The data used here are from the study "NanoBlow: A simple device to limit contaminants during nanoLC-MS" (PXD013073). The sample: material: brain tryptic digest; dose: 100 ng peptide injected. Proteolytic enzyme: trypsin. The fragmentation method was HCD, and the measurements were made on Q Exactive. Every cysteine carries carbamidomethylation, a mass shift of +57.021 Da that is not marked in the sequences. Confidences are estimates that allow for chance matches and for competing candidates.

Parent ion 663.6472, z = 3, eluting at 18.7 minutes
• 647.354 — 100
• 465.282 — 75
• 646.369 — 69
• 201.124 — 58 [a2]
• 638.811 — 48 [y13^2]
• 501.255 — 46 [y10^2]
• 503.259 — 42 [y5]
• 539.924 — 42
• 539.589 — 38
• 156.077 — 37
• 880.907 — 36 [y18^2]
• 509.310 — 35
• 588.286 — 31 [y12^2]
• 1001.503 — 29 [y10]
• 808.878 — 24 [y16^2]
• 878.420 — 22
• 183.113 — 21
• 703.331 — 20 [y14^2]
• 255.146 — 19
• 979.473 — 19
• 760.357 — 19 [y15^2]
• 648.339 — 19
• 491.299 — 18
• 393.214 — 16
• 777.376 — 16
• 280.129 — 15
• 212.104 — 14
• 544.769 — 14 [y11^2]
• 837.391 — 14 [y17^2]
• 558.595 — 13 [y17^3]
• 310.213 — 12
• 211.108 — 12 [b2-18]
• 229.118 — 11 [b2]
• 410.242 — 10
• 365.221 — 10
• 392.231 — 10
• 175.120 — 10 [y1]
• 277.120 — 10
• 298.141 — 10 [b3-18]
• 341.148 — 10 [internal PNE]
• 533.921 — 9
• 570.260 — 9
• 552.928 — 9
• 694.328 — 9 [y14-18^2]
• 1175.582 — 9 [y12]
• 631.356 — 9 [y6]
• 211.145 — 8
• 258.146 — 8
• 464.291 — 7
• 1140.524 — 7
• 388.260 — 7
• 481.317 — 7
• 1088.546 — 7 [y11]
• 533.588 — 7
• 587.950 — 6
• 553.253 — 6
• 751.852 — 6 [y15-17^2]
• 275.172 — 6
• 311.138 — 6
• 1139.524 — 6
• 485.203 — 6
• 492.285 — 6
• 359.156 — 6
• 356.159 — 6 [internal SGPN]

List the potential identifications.
EVSGPNETSSPGSEKPSGSR 99%